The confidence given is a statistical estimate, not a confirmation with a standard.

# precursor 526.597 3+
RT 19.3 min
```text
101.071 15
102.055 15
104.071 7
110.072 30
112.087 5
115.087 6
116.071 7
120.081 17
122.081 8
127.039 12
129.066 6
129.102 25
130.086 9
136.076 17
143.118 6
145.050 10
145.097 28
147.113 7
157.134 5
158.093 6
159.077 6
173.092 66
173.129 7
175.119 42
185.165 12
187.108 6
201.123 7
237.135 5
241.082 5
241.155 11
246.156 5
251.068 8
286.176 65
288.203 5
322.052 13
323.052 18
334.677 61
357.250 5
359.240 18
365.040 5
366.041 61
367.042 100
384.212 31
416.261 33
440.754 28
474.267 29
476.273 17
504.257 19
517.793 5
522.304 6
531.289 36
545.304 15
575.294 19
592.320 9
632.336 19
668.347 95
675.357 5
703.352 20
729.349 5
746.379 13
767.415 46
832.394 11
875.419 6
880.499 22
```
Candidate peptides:
1. FRAEAQQ[Deamidated]NSADAIR, 99%
Modified residues: deamidation on Q7 | Cleavages seen: 10 of 13 | Order not fixed by the main ion series: F1-E4
Assignments: y1 = 175.12; y2 = 288.20; y3 = 359.24; y4 = 474.27; y5 = 545.30; y6 = 632.34; y7 = 746.38; y8 = 875.42; b4 = 504.26; b5 = 575.29; b6 = 703.35; b7 = 832.39; y1-NH3 = 158.09; y7-NH3 = 729.35; a6 = 675.36; imm. Q = 101.07; imm. E = 102.06; imm. R-NH3 = 112.09; imm. F = 120.08

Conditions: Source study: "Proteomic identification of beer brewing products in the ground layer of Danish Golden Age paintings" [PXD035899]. Canvas samples extracted in GuHCl/TCEP/CAA/Tris at 80°C, LysC then trypsin digestion, C18 stage-tip cleanup; nanoLC C18 77 min gradient, DDA on Q Exactive HF (pilot top12, main top10) or Q Exactive HF-X. The sample was digested using trypsin. Spectra were recorded on Q Exactive HF using HCD fragmentation.